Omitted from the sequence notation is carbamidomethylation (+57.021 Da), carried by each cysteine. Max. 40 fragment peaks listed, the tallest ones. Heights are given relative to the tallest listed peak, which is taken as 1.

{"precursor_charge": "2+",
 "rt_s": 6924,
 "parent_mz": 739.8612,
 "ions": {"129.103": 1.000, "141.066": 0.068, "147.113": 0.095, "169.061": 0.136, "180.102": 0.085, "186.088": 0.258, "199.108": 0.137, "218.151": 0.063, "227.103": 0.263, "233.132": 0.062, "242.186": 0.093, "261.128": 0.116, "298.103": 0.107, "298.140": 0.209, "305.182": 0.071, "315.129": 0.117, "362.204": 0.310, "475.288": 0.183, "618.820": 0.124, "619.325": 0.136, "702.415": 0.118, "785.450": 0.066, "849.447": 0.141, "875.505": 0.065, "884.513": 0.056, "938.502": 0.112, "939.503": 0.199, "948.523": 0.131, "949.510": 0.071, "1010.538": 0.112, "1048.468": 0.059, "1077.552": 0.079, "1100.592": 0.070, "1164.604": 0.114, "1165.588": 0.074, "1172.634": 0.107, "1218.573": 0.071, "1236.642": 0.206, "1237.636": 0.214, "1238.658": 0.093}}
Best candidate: ANESEVM(ox)NIIGSAK [0.99]
PTMs: oxidation on M7; Theoretical neutral mass: 1477.7083 Da; Precursor mass error: -0.3 ppm; Cleavages seen: 11 of 13; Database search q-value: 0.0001; Taxon: Helicobacter pylori; Neutral mass: 1477.708 Da; Stretches of unproven order: A1-N2, N8-I9
Ions assigned:
147.113: y1 +K
218.151: y2 +A
305.182: y3 +S
362.204: y4 +G
475.288: y5 +I
702.415: y7 +NI
849.447: y8 +M(ox)
948.523: y9 +V
1077.552: y10 +E
1164.604: y11 +S
186.088: b2 +AN
315.129: b3 +E
129.103: y1-H2O
785.450: y8-CH4SO
1100.592: y11-CH4SO
169.061: b2-NH3
298.103: b3-NH3

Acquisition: Cleavage enzyme: trypsin.